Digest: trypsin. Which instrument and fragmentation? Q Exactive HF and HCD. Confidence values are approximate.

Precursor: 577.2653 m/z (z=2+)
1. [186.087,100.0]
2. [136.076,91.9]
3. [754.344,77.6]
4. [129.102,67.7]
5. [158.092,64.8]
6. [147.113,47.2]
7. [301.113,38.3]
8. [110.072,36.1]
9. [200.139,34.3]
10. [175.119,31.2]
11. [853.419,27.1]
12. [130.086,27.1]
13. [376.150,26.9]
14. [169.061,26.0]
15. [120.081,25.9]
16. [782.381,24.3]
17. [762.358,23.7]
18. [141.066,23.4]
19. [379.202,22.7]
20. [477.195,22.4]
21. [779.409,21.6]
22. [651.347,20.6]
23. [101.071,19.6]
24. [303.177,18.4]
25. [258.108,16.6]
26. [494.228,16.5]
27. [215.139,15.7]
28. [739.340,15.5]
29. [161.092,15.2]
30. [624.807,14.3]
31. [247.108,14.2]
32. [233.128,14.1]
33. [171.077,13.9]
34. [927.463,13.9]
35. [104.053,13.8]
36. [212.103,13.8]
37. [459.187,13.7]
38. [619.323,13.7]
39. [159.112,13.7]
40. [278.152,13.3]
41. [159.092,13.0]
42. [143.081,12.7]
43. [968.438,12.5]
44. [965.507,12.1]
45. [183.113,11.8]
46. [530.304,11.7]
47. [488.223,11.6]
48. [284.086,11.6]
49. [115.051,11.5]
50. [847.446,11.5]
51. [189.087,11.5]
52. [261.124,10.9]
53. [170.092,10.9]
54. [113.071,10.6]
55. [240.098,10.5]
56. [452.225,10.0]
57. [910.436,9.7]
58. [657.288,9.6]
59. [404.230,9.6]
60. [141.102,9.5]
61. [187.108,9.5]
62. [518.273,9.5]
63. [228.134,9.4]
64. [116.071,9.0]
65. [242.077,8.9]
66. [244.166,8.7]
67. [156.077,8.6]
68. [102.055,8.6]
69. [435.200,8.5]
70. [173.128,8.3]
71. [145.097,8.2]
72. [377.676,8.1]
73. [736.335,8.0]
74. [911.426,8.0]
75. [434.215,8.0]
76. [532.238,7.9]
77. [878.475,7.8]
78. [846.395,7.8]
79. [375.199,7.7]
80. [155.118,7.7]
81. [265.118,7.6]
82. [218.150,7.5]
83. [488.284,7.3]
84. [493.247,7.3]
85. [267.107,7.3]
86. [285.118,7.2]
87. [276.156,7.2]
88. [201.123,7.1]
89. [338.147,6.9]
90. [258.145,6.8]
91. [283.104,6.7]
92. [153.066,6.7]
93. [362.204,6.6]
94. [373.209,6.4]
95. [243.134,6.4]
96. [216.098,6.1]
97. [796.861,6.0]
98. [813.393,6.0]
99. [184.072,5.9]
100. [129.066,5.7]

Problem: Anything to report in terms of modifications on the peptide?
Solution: Negative.

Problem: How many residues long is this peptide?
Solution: 10 residues in total.

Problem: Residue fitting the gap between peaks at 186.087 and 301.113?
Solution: gap=115.026; residue=aspartate (D); residue mass=115.027

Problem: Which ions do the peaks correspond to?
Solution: 104.05 Imm-M; 129.10 y1-H2O+; 130.09 y1-NH3+; 136.08 Imm-Y; 147.11 y1+; 158.09 a2+; 169.06 b2-NH3+; 186.09 b2+; 261.12 y2-NH3+; 278.15 y2+; 283.10 b3-H2O+; 284.09 b3-NH3+; 301.11 b3+; 376.15 PYD internal; 377.68 y6++; 379.20 y3+; 477.20 PYDT internal; 494.23 y4+; 657.29 y5+; 736.34 y6-H2O+; 754.34 y6+; 853.42 y7+; 968.44 y8+

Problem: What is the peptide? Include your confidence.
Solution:
1. NADVPYDTMK	almost certain, 99%

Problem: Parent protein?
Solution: LD23647p (Dmel\CG5787, Q9VK59), residues 834 to 843.

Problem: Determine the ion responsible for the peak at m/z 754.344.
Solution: You are looking at y6+ at m/z 754.344, which corresponds to the last 6 residues (PYDTMK), charge 1+.

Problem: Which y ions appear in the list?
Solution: y1, y2, y3, y4, y5, y6, y7 and y8.

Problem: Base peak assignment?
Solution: The annotation at m/z 186.087 is b2+, which stands for the first 2 residues (NA), charge 1+.